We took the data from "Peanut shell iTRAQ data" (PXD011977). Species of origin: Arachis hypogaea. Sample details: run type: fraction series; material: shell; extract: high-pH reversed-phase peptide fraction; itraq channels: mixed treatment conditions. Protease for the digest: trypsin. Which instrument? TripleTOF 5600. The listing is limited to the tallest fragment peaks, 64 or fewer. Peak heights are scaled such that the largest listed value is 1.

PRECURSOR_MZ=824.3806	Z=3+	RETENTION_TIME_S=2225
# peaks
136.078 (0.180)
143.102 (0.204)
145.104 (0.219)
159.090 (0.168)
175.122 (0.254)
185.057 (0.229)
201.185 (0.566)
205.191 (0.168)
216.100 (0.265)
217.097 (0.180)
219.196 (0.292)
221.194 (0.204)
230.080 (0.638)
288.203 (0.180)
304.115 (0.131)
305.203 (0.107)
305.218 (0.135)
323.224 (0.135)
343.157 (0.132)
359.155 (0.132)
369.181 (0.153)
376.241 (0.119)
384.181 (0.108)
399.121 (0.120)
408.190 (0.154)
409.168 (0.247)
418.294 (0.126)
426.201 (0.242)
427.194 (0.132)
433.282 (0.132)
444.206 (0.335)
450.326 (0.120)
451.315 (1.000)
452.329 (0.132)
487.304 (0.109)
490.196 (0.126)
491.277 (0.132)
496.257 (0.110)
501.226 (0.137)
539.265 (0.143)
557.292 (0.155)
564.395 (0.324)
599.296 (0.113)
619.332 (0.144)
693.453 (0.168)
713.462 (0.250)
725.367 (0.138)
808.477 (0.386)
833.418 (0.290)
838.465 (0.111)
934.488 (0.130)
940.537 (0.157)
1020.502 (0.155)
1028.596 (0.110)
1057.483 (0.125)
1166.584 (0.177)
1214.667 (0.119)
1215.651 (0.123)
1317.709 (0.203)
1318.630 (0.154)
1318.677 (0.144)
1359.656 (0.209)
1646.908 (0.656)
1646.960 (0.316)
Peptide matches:
1) DNLTLWTSDMQDDGADEIK(itraq8): almost certain
Mods: an iTRAQ 8-plex tag on K19 | Calculated monoisotopic mass: 2470.1477 Da | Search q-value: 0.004 | Stretches of unproven order: D1-N2, W6-Q11, D12-A15
Ions assigned: 451.315 [y1]; 230.080 [b2]; 808.477 [y4]; 444.206 [b4]; 564.395 [y2]; 426.201 [b4-H2O]; 1166.584 [y8]; 159.090 [immonium W]; 693.453 [y3]; 557.292 [b5]; 725.367 [b6-H2O]; 343.157 [b3]; 304.115 [int(TSD)]; 490.196 [int(WTSD)]